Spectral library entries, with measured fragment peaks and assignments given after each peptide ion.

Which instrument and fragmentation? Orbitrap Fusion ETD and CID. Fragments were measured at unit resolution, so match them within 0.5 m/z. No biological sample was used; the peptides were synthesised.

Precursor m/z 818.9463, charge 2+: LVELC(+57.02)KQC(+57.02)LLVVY
281.2: 6 y2
342.2: 3 b3
380.2: 3 y3
455.3: 4 b4
486.3: 2
493.4: 2 y4
530.3: 3
531.3: 4
557.5: 3
558.4: 3
565.5: 2
572.7: 8 b9^2+
573.4: 3
577.0: 2
587.4: 2
599.4: 3
607.5: 3
613.5: 2
614.4: 3
615.4: 15 b5
616.3: 5 b5 iso1
620.5: 3
622.3: 13
623.0: 9
626.5: 3
629.4: 29 b10^2+
630.0: 13
633.5: 4
643.4: 6
656.6: 4
657.6: 2
665.0: 14
670.1: 8
671.0: 3
672.1: 21
673.2: 3
678.9: 89 b11^2+
679.5: 57
683.3: 9
690.4: 3
704.5: 3
705.7: 3
712.5: 3
713.3: 4
714.4: 13
715.1: 6
719.6: 5
727.5: 3
728.6: 100 b12^2+
729.5: 14
730.4: 4
742.4: 7
743.4: 7
744.5: 2
754.5: 5
760.5: 3
761.6: 2
766.4: 3 y6
774.3: 2
775.5: 3
776.6: 4
782.4: 3
783.5: 3
786.6: 7
787.6: 9
788.6: 4
790.7: 11
791.5: 6
792.4: 3
795.5: 3
796.6: 12
797.5: 7
800.5: 11
801.5: 12
802.4: 4
803.4: 4
804.6: 4
809.6: 16
810.5: 9
841.5: 5
842.5: 3
871.4: 4 b7
902.5: 3
906.4: 4
1001.5: 2
1015.6: 3
1019.5: 4
1020.5: 3
1022.6: 2 y8
1031.5: 4 b8
1045.5: 3
1114.6: 3
1144.6: 12 b9
1145.5: 5 b9 iso1
1182.6: 3 y9
1257.6: 19 b10
1258.6: 8 b10 iso1
1295.7: 2 y10
1356.7: 18 b11
1357.7: 12 b11 iso1
Reliability: 99%